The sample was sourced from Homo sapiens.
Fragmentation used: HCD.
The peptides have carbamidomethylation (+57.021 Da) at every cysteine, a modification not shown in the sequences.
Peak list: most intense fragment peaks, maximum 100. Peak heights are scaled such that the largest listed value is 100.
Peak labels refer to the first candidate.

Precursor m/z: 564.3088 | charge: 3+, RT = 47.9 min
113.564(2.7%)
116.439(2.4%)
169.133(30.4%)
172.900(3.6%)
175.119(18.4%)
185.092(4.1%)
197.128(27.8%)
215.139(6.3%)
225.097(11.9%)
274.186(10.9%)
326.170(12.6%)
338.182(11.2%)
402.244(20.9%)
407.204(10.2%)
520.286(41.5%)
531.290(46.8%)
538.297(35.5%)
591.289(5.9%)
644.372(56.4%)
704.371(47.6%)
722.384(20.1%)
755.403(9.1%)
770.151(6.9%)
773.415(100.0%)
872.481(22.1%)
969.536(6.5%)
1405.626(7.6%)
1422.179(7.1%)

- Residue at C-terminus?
  Arginine, symbol R.

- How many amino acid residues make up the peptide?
  Residues: 15.

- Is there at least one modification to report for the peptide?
  No modification to report.

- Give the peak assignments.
  y1 +R (175.12) | y2 +V (274.19) | y3 +Q (402.24) | y4 +E (531.29) | y5 +L (644.37) | y6 +E (773.42) | y7 +V (872.48) | y8 +P (969.54) | b2 +SH (225.10) | b3 +L (338.18) | b5 +SL (538.30) | b7 +PS (722.38) | y6-18 (755.40) | b4-18 (407.20) | b5-18 (520.29) | b7-18 (704.37) | int PV-28 (169.13) | int PS (185.09) | int PV (197.13) | int PVE (326.17)

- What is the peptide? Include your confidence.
  SHLSLPSPVELEQVR
Conf.: 99%
Other candidates: n/a

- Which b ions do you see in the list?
  b2, b3, b5 and b7.

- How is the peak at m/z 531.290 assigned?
  mz=531.290; ion=y4; description=the last 4 residues (EQVR), charge 1+

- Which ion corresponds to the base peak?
  m/z 773.415 is y6: the last 6 residues (ELEQVR), charge 1+.